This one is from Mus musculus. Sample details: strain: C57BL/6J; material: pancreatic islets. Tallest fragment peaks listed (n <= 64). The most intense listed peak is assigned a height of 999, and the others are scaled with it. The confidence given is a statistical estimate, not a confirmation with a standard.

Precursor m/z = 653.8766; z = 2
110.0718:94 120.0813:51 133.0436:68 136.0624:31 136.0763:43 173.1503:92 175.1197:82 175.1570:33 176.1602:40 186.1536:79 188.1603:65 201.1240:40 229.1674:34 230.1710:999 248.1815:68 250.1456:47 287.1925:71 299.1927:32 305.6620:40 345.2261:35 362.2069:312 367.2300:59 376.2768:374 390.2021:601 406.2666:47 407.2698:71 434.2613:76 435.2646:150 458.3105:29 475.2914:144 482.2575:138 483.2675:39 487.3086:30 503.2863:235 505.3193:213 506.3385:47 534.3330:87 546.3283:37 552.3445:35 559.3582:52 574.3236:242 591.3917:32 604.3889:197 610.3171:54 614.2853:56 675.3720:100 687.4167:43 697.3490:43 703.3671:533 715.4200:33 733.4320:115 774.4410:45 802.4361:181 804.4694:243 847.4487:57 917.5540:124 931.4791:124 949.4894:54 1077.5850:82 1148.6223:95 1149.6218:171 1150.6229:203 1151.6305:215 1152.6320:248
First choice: [TMT6plex]-LC[Carbamidomethyl]AEVEK[TMT6plex]
Probability correct: 65%
Other contenders: [TMT6plex]-LC[Carbamidomethyl]AEEVK[TMT6plex] (5%)
What each peak is under the best match: C(cam) immonium at 133.0436 | cleaved tag at 230.1710 | y1 at 376.2768 | a2 at 475.2914 | y2-H2O at 487.3086 | b2 at 503.2863 | y2 at 505.3193 | a3 at 546.3283 | b3 at 574.3236 | y3 at 604.3889 | a4 at 675.3720 | b4 at 703.3671 | y4-H2O at 715.4200 | y4 at 733.4320 | a5 at 774.4410 | b5 at 802.4361 | y5 at 804.4694 | b6 at 931.4791